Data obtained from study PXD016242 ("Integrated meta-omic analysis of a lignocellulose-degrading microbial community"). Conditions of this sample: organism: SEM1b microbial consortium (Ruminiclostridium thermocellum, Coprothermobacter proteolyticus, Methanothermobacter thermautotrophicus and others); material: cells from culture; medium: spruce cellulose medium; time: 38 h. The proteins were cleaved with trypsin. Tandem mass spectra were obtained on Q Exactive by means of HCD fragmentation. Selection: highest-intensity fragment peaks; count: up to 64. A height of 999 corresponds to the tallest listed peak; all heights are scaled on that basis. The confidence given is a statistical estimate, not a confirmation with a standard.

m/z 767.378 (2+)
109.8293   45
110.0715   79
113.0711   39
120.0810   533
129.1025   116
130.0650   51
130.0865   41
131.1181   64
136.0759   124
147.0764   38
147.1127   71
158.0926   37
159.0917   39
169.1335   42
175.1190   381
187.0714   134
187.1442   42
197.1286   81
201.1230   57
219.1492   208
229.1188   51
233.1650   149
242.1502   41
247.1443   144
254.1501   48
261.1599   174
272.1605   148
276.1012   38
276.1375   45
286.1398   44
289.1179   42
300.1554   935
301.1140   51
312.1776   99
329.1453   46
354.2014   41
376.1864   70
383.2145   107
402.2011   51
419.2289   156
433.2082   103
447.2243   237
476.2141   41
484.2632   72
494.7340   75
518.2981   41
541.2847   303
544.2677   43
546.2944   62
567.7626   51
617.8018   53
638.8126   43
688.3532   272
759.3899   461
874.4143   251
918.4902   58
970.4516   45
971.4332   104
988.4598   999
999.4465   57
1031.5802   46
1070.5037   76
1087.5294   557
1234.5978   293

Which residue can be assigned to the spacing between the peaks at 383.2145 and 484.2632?
The gap equals 101.0487 and corresponds to threonine (T), which has a residue mass of 101.0477.

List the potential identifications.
{"ADIFVNDAFGTAHR": "99%"}

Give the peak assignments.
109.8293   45 ?
110.0715   79 imm H
113.0711   39 ?
120.0810   533 imm F
129.1025   116 ?
130.0650   51 ?
130.0865   41 ?
131.1181   64 ?
136.0759   124 ?
147.0764   38 ?
147.1127   71 ?
158.0926   37 y1-NH3
159.0917   39 ?
169.1335   42 ?
175.1190   381 y1
187.0714   134 b2
187.1442   42 ?
197.1286   81 ?
201.1230   57 internal DI-CO
219.1492   208 internal FV-CO
229.1188   51 internal DI
233.1650   149 internal IF-CO
242.1502   41 ?
247.1443   144 internal FV
254.1501   48 ?
261.1599   174 internal IF
272.1605   148 a3
276.1012   38 ?
276.1375   45 ?
286.1398   44 ?
289.1179   42 ?
300.1554   935 b3
301.1140   51 internal NDA
312.1776   99 y2
329.1453   46 internal VND
354.2014   41 ?
376.1864   70 internal DIF
383.2145   107 y3
402.2011   51 ?
419.2289   156 a4
433.2082   103 ?
447.2243   237 b4
476.2141   41 internal FVND
484.2632   72 y4
494.7340   75 y9++
518.2981   41 a5
541.2847   303 y5
544.2677   43 y10++
546.2944   62 b5
567.7626   51 ?
617.8018   53 y11++
638.8126   43 ?
688.3532   272 y6
759.3899   461 y7
874.4143   251 y8
918.4902   58 ?
970.4516   45 y9-H2O
971.4332   104 y9-NH3
988.4598   999 y9
999.4465   57 ?
1031.5802   46 ?
1070.5037   76 y10-NH3
1087.5294   557 y10
1234.5978   293 y11

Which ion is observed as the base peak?
Peak m/z 988.4598 -> y9: the last 9 residues (NDAFGTAHR), charge 1+.